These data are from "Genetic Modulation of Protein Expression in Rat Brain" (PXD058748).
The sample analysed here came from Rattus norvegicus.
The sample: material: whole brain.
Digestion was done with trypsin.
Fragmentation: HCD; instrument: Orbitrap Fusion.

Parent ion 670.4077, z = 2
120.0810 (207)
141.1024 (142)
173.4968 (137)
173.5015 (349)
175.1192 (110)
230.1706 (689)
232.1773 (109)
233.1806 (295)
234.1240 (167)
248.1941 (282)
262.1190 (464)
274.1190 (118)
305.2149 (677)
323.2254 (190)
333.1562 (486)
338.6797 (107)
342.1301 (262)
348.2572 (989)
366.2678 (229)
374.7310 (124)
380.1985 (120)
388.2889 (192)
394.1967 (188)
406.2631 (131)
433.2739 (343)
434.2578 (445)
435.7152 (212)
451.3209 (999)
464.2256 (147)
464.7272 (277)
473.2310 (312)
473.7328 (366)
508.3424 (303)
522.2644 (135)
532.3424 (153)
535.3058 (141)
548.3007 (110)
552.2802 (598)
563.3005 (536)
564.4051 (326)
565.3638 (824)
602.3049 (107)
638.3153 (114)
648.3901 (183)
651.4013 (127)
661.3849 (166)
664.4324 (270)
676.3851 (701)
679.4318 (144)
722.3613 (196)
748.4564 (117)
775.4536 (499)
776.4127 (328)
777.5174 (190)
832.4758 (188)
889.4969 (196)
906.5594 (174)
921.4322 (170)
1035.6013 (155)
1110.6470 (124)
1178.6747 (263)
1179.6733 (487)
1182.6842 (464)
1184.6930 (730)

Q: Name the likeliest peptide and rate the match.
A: (tmtpro)-EELVGGK(tmtpro)
ID confidence: firm, 99%
Competing matches: none

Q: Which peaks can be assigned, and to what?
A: whole tag at 305.21, a1 at 406.26, b1 at 434.26, y1 at 451.32, y2 at 508.34, a2 at 535.31, b2 at 563.30, y3 at 565.36, a3 at 648.39, y4 at 664.43, b3 at 676.39, b4 at 775.45, y5 at 777.52, b5 at 832.48, b6 at 889.50, y6 at 906.56

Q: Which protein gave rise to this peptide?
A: Mitogen-activated protein kinase kinase kinase 10 (Map3k10, D3ZG83), residues 541 to 547; it is shared, with other genes numbering 1.

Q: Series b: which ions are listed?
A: b1, b2, b3, b4, b5 and b6.